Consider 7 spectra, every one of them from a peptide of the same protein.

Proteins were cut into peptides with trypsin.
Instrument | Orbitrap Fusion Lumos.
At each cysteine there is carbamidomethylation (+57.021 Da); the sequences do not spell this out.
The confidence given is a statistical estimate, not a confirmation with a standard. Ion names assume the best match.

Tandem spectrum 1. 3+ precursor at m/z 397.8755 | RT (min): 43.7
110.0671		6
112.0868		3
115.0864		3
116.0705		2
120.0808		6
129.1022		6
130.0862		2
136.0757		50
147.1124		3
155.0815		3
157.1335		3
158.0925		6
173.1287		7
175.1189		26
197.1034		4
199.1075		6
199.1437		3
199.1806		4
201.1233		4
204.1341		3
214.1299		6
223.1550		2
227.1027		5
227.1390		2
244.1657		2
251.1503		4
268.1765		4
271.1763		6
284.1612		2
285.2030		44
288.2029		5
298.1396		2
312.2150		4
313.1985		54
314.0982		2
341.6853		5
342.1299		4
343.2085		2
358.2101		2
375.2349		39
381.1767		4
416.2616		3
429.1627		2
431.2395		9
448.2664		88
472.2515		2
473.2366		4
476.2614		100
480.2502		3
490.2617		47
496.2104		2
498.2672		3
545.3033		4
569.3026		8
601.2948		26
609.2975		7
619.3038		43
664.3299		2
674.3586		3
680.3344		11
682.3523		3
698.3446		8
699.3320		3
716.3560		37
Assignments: y1 +R = 175.12; y2 +L = 288.20; y3 +S = 375.23; y4 +D = 490.26; y5 +E = 619.30; y6 +P = 716.36; b2 +RG = 214.13; b3 +V = 313.20; b4 +Y = 476.26; y1-NH3 = 158.09; y2-NH3 = 271.18; y3-NH3 = 358.21; y4-H2O = 472.25; y4-NH3 = 473.24; y5-H2O = 601.29; y6-H2O = 698.34; y6-NH3 = 699.33; b2-NH3 = 197.10; a3 = 285.20; a4 = 448.27; int. SL-CO = 173.13; int. PE-CO = 199.11; int. SL = 201.12; int. PE = 227.10; int. PED = 342.13; int. PEDS = 429.16; imm(R-NH3) = 112.09; imm(Y) = 136.08
Possible identities:
  RGVYPEDSLR 0.99

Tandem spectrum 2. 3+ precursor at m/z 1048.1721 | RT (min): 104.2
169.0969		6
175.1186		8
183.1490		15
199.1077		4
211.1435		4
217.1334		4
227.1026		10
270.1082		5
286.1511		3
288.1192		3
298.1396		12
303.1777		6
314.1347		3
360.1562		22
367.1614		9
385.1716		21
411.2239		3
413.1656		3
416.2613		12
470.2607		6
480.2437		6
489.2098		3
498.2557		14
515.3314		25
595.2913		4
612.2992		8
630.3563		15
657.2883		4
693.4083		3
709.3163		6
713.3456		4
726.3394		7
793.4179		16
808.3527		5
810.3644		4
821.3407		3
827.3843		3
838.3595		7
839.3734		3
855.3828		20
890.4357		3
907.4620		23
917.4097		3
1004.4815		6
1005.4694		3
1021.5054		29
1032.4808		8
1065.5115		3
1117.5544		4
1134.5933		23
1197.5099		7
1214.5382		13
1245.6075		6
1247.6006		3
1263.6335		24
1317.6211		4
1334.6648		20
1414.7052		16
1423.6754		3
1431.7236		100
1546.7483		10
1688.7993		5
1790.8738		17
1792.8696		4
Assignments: y1 +R = 175.12; y2 +Q = 303.18; y3 +L = 416.26; y4 +V = 515.33; y5 +D = 630.36; y6 +Y = 793.42; y7 +N = 907.46; y8 +N = 1021.51; y9 +L = 1134.59; y10 +E = 1263.63; y11 +A = 1334.66; y12 +P = 1431.72; y13 +D = 1546.75; y15 +PF = 1790.87; b3 +ASE = 288.12; b4 +P = 385.17; b5 +I = 498.26; y2-NH3 = 286.15; y7-NH3 = 890.44; y8-NH3 = 1004.48; y9-NH3 = 1117.55; y12-NH3 = 1414.71; b3-H2O = 270.11; b4-H2O = 367.16; b5-H2O = 480.24; a5 = 470.26; int. PA = 169.10; int. PI-CO = 183.15; int. PT = 199.11; int. PI = 211.14; int. EP = 227.10; int. PAE = 298.14; int. SEP = 314.13; int. PFD = 360.16; int. PAEL = 411.22; int. DPAE = 413.17; int. PTGELN = 612.30; int. PFDPAE = 657.29
Possible identities:
  ASEPIPTGELNNEPFDPAELNNYDVLQR 0.99

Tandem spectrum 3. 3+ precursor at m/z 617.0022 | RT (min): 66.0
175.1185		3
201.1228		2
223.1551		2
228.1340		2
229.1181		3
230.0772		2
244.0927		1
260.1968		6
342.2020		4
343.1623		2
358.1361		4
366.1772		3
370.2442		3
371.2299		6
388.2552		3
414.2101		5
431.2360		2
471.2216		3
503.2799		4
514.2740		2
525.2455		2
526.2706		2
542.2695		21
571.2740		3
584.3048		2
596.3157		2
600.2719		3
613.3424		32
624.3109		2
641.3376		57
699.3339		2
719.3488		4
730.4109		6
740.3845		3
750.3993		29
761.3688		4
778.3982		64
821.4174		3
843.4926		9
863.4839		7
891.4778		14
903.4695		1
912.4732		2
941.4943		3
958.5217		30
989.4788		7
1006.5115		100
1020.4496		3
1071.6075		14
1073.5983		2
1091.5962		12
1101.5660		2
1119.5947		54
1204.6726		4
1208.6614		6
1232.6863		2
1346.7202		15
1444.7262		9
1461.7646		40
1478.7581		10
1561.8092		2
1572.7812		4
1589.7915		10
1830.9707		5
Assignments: y2 +LK = 260.20; y3 +Q = 388.26; y4 +D = 503.28; y6 +LN = 730.41; y7 +L = 843.49; y8 +D = 958.52; y9 +I = 1071.61; y10 +H = 1208.66; b3 +RQE = 414.21; b4 +Q = 542.27; b5 +V = 641.34; b6 +H = 778.40; b7 +I = 891.48; b8 +D = 1006.51; b9 +L = 1119.59; b10 +L = 1232.69; b11 +N = 1346.72; b12 +D = 1461.76; b13 +Q = 1589.79; y3-H2O = 370.24; y3-NH3 = 371.23; y8-NH3 = 941.49; y10-NH3^2+ = 596.32; b4-NH3 = 525.25; b5-NH3 = 624.31; b6-NH3 = 761.37; b8-NH3 = 989.48; b12-NH3 = 1444.73; b13-NH3 = 1572.78; a4 = 514.27; a5 = 613.34; a6 = 750.40; a7 = 863.48; a9 = 1091.60; a13 = 1561.81; int. ID-CO = 201.12; int. QV = 228.13; int. ID = 229.12; int. ND = 230.08; int. DQ = 244.09; int. IDL = 342.20; int. LND = 343.16; int. NDQ = 358.14; int. HID = 366.18; int. LNDQ = 471.22
Possible identities:
  RQEQVHIDLLNDQLK 0.99

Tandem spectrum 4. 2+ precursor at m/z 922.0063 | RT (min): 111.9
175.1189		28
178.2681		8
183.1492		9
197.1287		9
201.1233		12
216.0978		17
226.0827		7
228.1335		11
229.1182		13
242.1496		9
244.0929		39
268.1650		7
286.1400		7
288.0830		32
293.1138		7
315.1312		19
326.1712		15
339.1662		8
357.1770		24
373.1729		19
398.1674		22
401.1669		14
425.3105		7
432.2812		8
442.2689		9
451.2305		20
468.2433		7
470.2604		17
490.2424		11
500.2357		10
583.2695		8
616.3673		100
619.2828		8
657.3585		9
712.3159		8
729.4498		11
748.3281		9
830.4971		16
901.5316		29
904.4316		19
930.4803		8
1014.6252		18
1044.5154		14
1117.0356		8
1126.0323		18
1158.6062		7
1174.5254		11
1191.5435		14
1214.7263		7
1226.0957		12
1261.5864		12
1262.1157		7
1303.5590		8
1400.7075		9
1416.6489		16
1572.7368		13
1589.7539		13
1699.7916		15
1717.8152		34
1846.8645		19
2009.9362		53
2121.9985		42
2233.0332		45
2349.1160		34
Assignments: y4 = 432.28; y6 +PS = 616.37; y7 +I = 729.45; y8 +T = 830.50; y9 +A = 901.53; y10 +L = 1014.63; y12 +TV = 1214.73; b3 +GDD = 288.08; b4 +L = 401.17; b5 +V = 500.24; y9-H2O^2+ = 442.27; b7-H2O = 712.32; a4 = 373.17; int. PST = 286.14; int. PSTA = 357.18; int. PSTAL = 470.26
Possible identities:
  GDDLVETVLATIPSTALK 0.99

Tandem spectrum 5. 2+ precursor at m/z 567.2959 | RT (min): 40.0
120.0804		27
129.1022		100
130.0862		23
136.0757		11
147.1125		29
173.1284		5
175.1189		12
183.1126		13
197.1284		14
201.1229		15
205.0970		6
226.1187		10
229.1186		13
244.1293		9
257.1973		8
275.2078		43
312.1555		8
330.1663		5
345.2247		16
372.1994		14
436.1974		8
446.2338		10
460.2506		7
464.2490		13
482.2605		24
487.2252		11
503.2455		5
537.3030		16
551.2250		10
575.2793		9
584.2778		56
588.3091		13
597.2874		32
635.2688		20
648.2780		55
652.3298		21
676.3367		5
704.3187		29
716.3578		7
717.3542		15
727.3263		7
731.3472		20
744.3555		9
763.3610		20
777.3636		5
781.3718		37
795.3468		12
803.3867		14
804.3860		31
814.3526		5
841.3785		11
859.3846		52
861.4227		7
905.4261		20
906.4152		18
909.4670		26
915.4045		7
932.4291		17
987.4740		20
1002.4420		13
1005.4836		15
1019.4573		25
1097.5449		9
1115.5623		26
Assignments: y1 +K = 147.11; y2 +K = 275.21; y4 +FD = 537.30; y5 +D = 652.33; y6 +E = 781.37; y7 +K = 909.47; b4 = 482.26; b5 +D = 597.29; b6 +F = 744.36; b7 +D = 859.38; b8 +K = 987.47; y1-H2O = 129.10; y1-NH3 = 130.09; y2-H2O = 257.20; y6-H2O = 763.36; y7-H2O^2+ = 446.23; b4-H2O = 464.25; b6-NH3 = 727.33; b7-H2O = 841.38; a2 = 197.13; a6 = 716.36; imm(F) = 120.08
Possible identities:
  [Gln->pyro-Glu]-QIKEDFDKK 0.99

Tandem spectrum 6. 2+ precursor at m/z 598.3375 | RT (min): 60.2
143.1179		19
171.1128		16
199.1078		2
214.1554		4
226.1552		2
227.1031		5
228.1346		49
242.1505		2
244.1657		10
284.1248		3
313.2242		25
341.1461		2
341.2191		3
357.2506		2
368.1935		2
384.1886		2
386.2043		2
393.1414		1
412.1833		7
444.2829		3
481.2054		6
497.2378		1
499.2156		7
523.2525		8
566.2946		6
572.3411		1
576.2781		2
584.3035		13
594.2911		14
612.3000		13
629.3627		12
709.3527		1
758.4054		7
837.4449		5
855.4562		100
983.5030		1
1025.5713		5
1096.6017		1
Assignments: y2 +PK = 244.17; y3 +L = 357.25; y4 +S = 444.28; y6 +GA = 572.34; y7 +G = 629.36; y8 +E = 758.41; y9 +P = 855.46; y11 +GI = 1025.57; y12 +A = 1096.60; b2 +VA = 171.11; b3 +G = 228.13; b4 +I = 341.22; y2-H2O = 226.16; y9-H2O = 837.44; a2 = 143.12; a4 = 313.22; int. PE-CO = 199.11; int. PE = 227.10; int. AGI = 242.15; int. PEG = 284.12; int. PEGG = 341.15; int. PEGGA = 412.18; int. PEGGAS = 499.22
Possible identities:
  VAGIPEGGASLPK 0.99

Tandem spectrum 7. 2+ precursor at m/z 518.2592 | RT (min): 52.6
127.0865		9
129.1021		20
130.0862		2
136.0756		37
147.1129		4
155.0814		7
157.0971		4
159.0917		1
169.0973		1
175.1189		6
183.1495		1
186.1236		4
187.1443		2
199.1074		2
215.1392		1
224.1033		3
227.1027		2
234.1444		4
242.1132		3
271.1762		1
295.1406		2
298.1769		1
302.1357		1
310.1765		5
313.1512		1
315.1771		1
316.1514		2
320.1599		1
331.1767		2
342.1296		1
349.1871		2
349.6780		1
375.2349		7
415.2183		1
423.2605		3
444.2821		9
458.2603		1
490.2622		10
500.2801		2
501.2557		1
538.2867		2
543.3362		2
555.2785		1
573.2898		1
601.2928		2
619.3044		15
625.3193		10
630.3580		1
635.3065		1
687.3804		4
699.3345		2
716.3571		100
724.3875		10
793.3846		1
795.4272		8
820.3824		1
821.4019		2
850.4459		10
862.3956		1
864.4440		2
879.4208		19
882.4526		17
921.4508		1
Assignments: y1 +R = 175.12; y3 +SL = 375.23; y4 +D = 490.26; y5 +E = 619.30; y6 +P = 716.36; y7 +Y = 879.42; b2 +GV = 157.10; b3 +Y = 320.16; y2-NH3 = 271.18; y5-H2O = 601.29; y6-NH3 = 699.33; y6-H2O^2+ = 349.68; y7-NH3 = 862.40; a2 = 129.10; int. PE-CO = 199.11; int. PE = 227.10; int. DSL = 316.15; int. PED = 342.13; imm(Y) = 136.08
Possible identities:
  GVYPEDSLR 0.99
Likely co-fragmented peptide: GPSAVSDLYK/2 at m/z 518.77, with y1 = 147.11; b2 = 155.08; b3 = 242.11; y2 = 310.18; b4 = 313.15; y3 = 423.26; y4 = 538.29; y5 = 625.32; y6 = 724.39; y7 = 795.43; y8 = 882.45

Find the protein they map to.
MICOS complex subunit MIC60 (g.36587, A0A1B6FPY3, Cuerna arida).

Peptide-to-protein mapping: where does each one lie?
QIKEDFDKK (10-18), RQEQVHIDLLNDQLK (36-50), GDDLVETVLATIPSTALK (150-167), RGVYPEDSLR (168-177), GVYPEDSLR (169-177), VAGIPEGGASLPK (190-202), ASEPIPTGELNNEPFDPAELNNYDVLQR (216-243).

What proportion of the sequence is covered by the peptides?
Out of 249 residues, 93; that is 37%.